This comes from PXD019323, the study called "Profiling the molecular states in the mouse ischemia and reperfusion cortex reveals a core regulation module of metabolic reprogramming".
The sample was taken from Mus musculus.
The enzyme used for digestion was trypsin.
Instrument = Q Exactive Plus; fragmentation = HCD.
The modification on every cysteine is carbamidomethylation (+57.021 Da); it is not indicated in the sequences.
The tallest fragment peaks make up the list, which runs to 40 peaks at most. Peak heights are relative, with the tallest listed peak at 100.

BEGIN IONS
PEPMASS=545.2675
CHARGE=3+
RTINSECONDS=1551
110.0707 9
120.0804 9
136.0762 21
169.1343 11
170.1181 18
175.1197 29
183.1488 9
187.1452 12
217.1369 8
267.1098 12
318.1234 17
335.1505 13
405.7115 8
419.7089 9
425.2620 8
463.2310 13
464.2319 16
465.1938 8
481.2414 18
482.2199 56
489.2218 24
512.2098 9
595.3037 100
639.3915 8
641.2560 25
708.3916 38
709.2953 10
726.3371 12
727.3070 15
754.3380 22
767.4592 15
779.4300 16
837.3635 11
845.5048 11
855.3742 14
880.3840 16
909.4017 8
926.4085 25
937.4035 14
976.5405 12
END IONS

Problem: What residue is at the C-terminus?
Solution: Residue: arginine (R).

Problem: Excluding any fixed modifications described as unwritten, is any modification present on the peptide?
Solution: Yes, it is modified: hydroxyisobutyrylation on K3.

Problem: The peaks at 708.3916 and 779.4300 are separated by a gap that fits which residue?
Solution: The difference is 71.0384, which corresponds to alanine (A), residue mass 71.0371.

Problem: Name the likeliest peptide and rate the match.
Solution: EHK[hydroxyisobutyryl]MDQAIIFCR
Est. probability: 90%
Next best: none

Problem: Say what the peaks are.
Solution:
110.0707 → imm H
120.0804 → imm F
175.1197 → y1
267.1098 → b2
318.1234 → y2-NH3
335.1505 → y2
463.2310 → b3-H2O
465.1938 → y3-NH3
481.2414 → b3
482.2199 → y3
595.3037 → y4
708.3916 → y5
709.2953 → b5-H2O
727.3070 → b5
779.4300 → y6
837.3635 → b6-H2O
855.3742 → b6
926.4085 → b7

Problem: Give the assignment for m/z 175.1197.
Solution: m/z 175.1197 is identified as y1, representing the last residue (R), charge 1+.

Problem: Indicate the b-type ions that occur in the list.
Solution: b2, b3, b5, b6 and b7.